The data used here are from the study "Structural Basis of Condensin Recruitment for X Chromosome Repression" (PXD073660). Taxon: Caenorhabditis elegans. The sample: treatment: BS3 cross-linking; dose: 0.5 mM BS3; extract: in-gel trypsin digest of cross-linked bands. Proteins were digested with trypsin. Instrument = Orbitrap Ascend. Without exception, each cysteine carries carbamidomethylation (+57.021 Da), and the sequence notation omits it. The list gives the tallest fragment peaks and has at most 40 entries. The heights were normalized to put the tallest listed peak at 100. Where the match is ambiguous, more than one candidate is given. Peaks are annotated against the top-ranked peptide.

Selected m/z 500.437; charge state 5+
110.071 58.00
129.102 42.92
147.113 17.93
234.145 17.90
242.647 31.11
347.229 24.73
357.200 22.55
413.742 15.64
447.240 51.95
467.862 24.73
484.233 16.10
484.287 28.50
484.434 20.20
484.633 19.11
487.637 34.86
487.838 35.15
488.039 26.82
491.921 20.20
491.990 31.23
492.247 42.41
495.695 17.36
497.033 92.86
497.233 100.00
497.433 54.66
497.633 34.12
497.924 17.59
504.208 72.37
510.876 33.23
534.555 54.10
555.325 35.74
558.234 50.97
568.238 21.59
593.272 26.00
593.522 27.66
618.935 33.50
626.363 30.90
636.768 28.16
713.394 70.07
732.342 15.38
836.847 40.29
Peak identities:
ion	m/z
y1 +K	147.113
y2 +S	234.145
y3 +L	347.229
y4 +H	484.287
y4++	242.647
y5 +A	555.325
y6 +A	626.363
y7 +S	713.394
y7++	357.200
y8++ +L	413.742
y14+++	497.924
b8++	504.208
b9++ +Q	568.238
b10++ +H	636.768
b11+++ +E	467.862
b12+++ +E	510.876
b13+++ +A	534.555
b14++ +A	836.847
b14+++	558.234
y1-H2O	129.102
b8-NH3++	495.695
prec-CH4SO^5	487.637
prec-NH3^5	497.033
immonium H	110.071
prec-CH4SO^5 isotope	487.838
prec-CH4SO^5 2nd isotope	488.039
prec-NH3^5 isotope	497.233
prec-NH3^5 2nd isotope	497.433
prec-NH3^5 3rd isotope	497.633
Candidates:
  KM[+15.9949]EESRDDQHEEAALSAAHLSK	99%
PTMs: oxidation on M2; Elemental formula: C101H164N32O40S; Matched intensity: 79%; Species: Caenorhabditis elegans; Residues whose order the peaks leave open: K1-D8